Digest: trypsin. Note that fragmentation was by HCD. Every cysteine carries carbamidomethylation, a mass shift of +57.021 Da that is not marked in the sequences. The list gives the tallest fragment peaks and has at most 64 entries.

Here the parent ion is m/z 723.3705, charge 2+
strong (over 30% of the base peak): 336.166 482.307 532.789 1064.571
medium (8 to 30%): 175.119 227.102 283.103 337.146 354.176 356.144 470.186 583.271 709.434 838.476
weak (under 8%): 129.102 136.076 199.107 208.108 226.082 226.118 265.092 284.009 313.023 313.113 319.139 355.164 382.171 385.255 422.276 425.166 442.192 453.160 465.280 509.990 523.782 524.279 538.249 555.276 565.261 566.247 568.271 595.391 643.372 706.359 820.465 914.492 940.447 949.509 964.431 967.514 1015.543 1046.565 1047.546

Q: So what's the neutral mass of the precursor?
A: With 1.00728 as the proton mass, (m/z − 1.00728) × 2 = 1444.726 Da.

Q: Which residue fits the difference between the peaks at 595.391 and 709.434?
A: They sit 114.043 apart, and that matches asparagine (N) (residue mass 114.043).

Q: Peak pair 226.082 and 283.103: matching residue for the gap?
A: The match is glycine (G): gap 57.021, residue mass 57.021.

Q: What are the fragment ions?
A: y9 1064.571 | y4 482.307 | y9^2 532.789 | PEENL internal 583.271 | y7 838.476 | a4 354.176 | b3 283.103 | PEEN internal 470.186 | y6 709.434 | PE internal 227.102 | PEE internal 356.144 | y1 175.119 | b4 382.171 | y8 967.514 | b9 964.431 | PE-CO internal 199.107 | y5 595.391 | y9-NH3^2 524.279 | b2 226.082 | y3 385.255 | y4-NH3 465.280 | y9-NH3 1047.546 | y9-H2O^2 523.782 | b3-H2O 265.092 | y9-H2O 1046.565 | y7-H2O 820.465 | y8-H2O 949.509

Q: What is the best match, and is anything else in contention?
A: {"(pyro)-QNGVPEENLPPIR": "99%"}

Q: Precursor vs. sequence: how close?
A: Computed m/z 723.3728, giving -3.2 ppm error.

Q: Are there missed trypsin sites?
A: No missed cleavages.

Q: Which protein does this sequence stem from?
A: RNA polymerase II-associated protein 3 (RPAP3, Q9H6T3), residues 45 to 57.

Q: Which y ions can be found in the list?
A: y1, y3, y4, y5, y6, y7, y8 and y9.